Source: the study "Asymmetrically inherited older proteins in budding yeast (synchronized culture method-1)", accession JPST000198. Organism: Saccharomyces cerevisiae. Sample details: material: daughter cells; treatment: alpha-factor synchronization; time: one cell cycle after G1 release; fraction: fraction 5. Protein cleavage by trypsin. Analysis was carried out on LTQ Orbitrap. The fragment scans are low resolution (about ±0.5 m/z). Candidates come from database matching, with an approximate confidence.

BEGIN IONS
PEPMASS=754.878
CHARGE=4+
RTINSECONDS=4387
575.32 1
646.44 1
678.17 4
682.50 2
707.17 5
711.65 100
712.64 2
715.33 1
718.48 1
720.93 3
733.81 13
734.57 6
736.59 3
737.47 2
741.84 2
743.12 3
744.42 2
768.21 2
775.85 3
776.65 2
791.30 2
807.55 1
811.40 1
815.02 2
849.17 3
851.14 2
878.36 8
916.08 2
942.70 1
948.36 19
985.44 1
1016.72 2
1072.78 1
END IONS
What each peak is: 678.17 [y19+++] | 720.93 [y20+++] | 733.81 [y14++] | 775.85 [b15++] | 851.14 [y16++] | 948.36 [y27+++] | 1016.72 [y19++]
Suggested sequence: SSPISNEAAKPSFSFPGKPVDVQAPTDDK 0.99
Chemical formula: C133H206N34O46
Share of listed intensity explained: 22%
Protein match: Nucleoporin NUP1 (NUP1, P20676)
Protein's organism: Saccharomyces cerevisiae